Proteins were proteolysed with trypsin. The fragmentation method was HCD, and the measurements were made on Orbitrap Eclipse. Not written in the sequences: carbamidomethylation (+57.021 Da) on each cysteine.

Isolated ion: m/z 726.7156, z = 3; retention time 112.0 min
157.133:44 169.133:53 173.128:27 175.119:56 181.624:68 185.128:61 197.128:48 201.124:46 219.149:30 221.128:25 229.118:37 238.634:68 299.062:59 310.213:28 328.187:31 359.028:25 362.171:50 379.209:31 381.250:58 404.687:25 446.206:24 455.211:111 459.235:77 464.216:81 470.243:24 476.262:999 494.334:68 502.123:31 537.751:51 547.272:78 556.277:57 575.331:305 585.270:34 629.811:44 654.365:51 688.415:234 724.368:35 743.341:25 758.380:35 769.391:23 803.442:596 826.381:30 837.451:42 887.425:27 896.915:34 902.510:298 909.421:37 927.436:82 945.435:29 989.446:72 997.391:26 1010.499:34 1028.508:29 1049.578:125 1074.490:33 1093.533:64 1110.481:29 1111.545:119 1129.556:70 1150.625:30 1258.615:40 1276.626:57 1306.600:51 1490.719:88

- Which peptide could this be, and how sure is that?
  LAPVLCDGTTTFVDLVPGFR
P(correct): 99%

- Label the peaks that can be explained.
  - 476.26: y4
- 803.44: y7
- 575.33: y5
- 902.51: y8
- 688.42: y6
- 1049.58: y9
- 1111.55: b11-H2O
- 1490.72: b14
- 459.24: y4-NH3
- 1129.56: b11
- 494.33: b5
- 238.63: y4++
- 185.13: b2
- 381.25: b4
- 1276.63: b12
- 175.12: y1
- 169.13: int. PV-CO
- 654.37: b6
- 362.17: int. FVD
- 197.13: int. PV
- 201.12: int. DL-CO
- 157.13: a2
- 1258.62: b12-H2O
- 229.12: int. DL
- 585.27: int. PVLCD
- 1010.50: b10-H2O
- 328.19: int. VDL
- 379.21: y3
- 1150.63: y10
- 1028.51: b10
- 310.21: int. PVL
- 470.24: int. PVLC
- 769.39: b7